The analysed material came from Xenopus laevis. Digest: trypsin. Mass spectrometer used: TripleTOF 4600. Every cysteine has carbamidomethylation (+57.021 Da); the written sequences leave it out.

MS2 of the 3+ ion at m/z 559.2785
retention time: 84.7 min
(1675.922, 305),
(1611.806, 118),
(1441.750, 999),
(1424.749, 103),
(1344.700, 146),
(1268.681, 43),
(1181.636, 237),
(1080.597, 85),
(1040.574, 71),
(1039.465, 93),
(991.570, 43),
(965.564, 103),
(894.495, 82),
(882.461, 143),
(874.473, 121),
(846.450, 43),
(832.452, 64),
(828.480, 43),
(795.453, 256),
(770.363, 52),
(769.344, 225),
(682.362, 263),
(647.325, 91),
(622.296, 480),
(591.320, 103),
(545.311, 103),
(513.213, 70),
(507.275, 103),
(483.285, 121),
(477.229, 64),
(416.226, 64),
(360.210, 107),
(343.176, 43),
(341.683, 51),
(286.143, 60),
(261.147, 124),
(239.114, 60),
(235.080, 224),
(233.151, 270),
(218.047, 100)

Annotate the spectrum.
545.31  y4
682.36  y5 +H
341.68  y5^2+
795.45  y6 +L
965.56  y8 +AV
483.29  y8^2+
1080.60  y9 +D
1181.64  y10 +T
591.32  y10^2+
1344.70  y11 +Y
1441.75  y12 +P
235.08  b2 +SM(ox)
1424.75  y12-NH3
286.14  internal DAV

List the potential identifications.
SM(ox)PYTDAVLHEIQR - very strong, 99%

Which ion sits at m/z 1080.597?
Identity of m/z 1080.597: y9 - the last 9 residues (DAVLHEIQR), charge 1+.

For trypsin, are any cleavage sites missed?
The peptide contains none.

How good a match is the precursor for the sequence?
The computed m/z is 559.2751; the error is therefore +6.0 ppm.

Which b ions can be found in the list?
b2.